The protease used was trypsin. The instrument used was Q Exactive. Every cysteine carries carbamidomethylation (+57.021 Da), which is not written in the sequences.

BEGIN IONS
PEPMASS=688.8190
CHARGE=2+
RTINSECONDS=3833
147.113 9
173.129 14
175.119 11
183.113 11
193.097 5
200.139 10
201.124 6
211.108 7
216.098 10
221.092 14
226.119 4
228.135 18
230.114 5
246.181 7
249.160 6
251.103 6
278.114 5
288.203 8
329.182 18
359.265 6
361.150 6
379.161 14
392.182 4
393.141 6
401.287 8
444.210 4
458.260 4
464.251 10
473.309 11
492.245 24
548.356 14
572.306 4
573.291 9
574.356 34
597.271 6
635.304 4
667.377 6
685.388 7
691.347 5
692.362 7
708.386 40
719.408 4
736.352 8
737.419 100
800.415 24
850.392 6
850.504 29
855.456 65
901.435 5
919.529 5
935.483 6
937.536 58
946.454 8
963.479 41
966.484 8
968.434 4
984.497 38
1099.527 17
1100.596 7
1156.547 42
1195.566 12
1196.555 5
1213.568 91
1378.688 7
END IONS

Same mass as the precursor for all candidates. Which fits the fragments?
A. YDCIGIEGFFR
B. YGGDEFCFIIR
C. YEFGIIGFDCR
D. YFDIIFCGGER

Candidate B: YGGDEFCFIIR. Matched b and y ion counts: 2 for A, 13 for B, 2 for C and 2 for D.

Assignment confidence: 0.99
Peak labels:
1213.568  y10
855.456  y6
1156.547  y9
708.386  y5
984.497  y7
1099.527  y8
221.092  b2
548.356  y4
1195.566  y10-18
175.119  y1
288.203  y2
966.484  y7-18
401.287  y3
393.141  b4
193.097  a2
278.114  b3
Probably mixed in: LNTDKLDYYSIYTNLVK [z=3] - y1 147.113, b2 228.135, y2 246.181, b3 329.182, y3 359.265, b4 444.210, y4 473.309, b5 572.306, y5 574.356, b6 685.388, y6 737.419, b7 800.415, y7 850.504, y8 937.536, b8 963.479, y9 1100.596, y11 1378.688